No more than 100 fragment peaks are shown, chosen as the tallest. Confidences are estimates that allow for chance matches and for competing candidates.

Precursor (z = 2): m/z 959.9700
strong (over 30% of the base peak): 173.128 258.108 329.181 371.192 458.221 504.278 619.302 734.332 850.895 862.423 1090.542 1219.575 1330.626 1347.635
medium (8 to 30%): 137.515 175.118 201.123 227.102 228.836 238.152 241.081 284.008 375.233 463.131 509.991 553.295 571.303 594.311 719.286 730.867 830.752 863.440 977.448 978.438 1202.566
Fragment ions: 175.118 y1+; 375.233 y3+; 504.278 y4+; 619.302 y5+; 734.332 y6+; 862.423 y7+; 977.448 y8+; 1090.542 y9+; 1219.575 y10+; 1347.635 y11+; 730.867 y12++; 201.123 b2+; 329.181 b3+; 458.221 b4+; 571.303 b5+; 850.895 y14-NH3++; 553.295 b5-H2O+; 173.128 a2+; 258.108 int(QE); 371.192 int(IQE)
Rank 1: SIQEIQELDKDDESLR picked at isotope +1
Conf.: 0.90
Elemental formula: C79H132N22O33; Calculated mass: 1916.9327 Da; Explained intensity: 80%; Bonds covered: 13 of 15; Protein: Rho GDP-dissociation inhibitor 1 (ARHGDIA, P52565); Species: Homo sapiens

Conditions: Derived from Homo sapiens. The protease used was trypsin. MS2 fragmentation method: HCD.